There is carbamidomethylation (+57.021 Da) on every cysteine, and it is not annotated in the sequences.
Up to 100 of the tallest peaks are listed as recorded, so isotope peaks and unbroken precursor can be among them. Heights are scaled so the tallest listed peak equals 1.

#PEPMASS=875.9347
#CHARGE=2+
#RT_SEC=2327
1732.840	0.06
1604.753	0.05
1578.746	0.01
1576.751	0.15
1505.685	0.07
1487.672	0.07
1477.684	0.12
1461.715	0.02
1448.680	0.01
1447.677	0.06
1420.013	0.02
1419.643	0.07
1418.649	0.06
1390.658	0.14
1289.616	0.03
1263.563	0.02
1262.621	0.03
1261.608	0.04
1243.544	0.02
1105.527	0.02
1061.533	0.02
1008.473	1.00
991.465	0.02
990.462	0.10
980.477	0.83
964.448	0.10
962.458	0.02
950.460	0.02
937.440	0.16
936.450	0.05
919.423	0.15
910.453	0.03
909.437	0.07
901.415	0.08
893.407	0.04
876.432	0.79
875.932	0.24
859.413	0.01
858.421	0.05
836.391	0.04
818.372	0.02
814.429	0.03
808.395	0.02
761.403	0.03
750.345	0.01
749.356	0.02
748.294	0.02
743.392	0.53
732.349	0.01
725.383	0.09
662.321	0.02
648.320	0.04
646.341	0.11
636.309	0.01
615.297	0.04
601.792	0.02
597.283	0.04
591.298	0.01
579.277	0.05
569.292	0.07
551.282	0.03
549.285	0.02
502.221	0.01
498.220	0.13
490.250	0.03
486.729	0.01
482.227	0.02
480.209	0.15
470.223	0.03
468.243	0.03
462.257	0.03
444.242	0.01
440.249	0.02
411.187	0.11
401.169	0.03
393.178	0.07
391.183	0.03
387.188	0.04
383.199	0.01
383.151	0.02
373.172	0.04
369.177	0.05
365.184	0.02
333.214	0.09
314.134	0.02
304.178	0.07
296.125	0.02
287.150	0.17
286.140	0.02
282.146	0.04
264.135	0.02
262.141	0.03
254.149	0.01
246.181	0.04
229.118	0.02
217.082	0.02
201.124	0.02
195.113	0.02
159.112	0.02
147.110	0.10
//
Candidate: FRPSSSSSTAPPSESVK
Probability: 0.99
Also possible: -
Mods: none
Formula: C74H119N21O28
Monoisotopic mass: 1749.8533 Da
Share of listed intensity explained: 68%
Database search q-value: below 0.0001
Observed mass: 1749.855 Da
Stretches of unproven order: F1-R2, P3-S6
Fragment annotation: internal PP = 195.113 | internal SE = 217.082 | y2 = 246.181 | internal PPS-H2O = 264.135 | internal PPS = 282.146 | b2-NH3 = 287.150 | internal PSE-H2O = 296.125 | b2 = 304.178 | internal PSE = 314.134 | y3 = 333.214 | internal PSES = 401.169 | internal PPSE = 411.187 | y4-H2O = 444.242 | y4 = 462.257 | internal PPSES = 498.220 | y5 = 549.285 | internal PPSESV = 597.283 | b12++ = 601.792 | b13-H2O++ = 636.309 | y6 = 646.341 | b6 = 662.321 | y7-H2O = 725.383 | y7 = 743.392 | b7 = 749.356 | a8 = 808.395 | y8 = 814.429 | b8-H2O = 818.372 | b8 = 836.391 | precursor++ = 875.932 | a9 = 909.437 | b9-H2O = 919.423 | b9 = 937.440 | a10 = 980.477 | b10-H2O = 990.462 | b10-H2O 13C = 991.465 | b10 = 1008.473 | b11 = 1105.527 | a13 = 1261.608 | a13 13C = 1262.621 | b13 = 1289.616 | a14 = 1390.658 | b14 = 1418.649 | b14 13C = 1419.643 | y15 = 1447.677 | y15 13C = 1448.680 | a15 = 1477.684 | b15-H2O = 1487.672 | b15 = 1505.685 | a16 = 1576.751 | b16 = 1604.753

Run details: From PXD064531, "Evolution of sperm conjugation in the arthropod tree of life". Sample conditions: organism: Cuerna striata; material: spermatostyles (pooled from several males); extract: SDS-PAGE gel slice, in-gel tryptic digest; fraction: gel slice 2. For digestion, trypsin was used. What were the spectra measured on? Orbitrap Fusion Lumos.